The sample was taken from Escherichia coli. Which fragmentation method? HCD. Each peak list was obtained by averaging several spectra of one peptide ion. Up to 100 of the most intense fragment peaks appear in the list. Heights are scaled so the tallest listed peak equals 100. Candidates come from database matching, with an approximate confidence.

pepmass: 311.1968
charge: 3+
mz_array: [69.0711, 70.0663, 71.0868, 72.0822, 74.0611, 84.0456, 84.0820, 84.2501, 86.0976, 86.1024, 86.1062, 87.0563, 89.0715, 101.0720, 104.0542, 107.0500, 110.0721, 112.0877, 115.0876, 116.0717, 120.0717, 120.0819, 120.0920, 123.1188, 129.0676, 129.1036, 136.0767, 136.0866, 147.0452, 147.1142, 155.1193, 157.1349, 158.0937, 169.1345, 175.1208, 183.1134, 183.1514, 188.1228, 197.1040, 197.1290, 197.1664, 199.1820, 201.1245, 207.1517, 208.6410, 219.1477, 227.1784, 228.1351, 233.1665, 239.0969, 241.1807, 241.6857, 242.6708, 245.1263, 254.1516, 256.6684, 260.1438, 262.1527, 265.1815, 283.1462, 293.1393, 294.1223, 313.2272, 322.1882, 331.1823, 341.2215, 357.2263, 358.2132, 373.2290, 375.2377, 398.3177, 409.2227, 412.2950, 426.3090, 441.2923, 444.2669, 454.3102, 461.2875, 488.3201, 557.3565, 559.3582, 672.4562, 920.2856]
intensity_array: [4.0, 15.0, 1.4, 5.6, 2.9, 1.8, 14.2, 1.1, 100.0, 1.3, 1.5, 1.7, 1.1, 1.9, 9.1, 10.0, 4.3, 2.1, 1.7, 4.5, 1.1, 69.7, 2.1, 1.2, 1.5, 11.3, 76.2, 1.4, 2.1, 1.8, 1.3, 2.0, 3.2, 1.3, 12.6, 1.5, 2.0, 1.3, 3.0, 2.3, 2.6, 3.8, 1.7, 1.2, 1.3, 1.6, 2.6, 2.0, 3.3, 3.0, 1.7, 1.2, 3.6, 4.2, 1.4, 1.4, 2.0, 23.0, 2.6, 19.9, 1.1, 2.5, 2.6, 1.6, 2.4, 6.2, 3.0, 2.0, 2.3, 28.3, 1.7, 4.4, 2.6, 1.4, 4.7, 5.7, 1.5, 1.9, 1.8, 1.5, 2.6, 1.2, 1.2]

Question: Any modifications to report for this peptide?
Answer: No, nothing to report.

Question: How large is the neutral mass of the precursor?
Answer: 930.569 Da, i.e. (m/z − 1.00728) × 3.

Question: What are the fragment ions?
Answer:
y1 175.1208
y2 262.1527
y3 375.2377
y3++ 188.1228
y4 488.3201
y5 559.3582
y6 672.4562
b2 260.1438
b3 373.2290
b4 444.2669
b5 557.3565
y1-NH3 158.0937
y2-NH3 245.1263
y3-H2O 357.2263
y3-NH3 358.2132
int(KIA) 313.2272
int(KIAI) 426.3090
imm. K-NH3 84.0820
imm. L/I 86.0976
imm. M 104.0542
imm. R-NH3 112.0877

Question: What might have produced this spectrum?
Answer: MKIAILSR (very high, 99%)

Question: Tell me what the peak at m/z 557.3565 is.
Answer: m/z 557.3565: b5, the first 5 residues (MKIAI), charge 1+.

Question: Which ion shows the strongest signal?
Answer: mz=86.0976; ion=imm. L/I; description=the immonium ion of leucine or isoleucine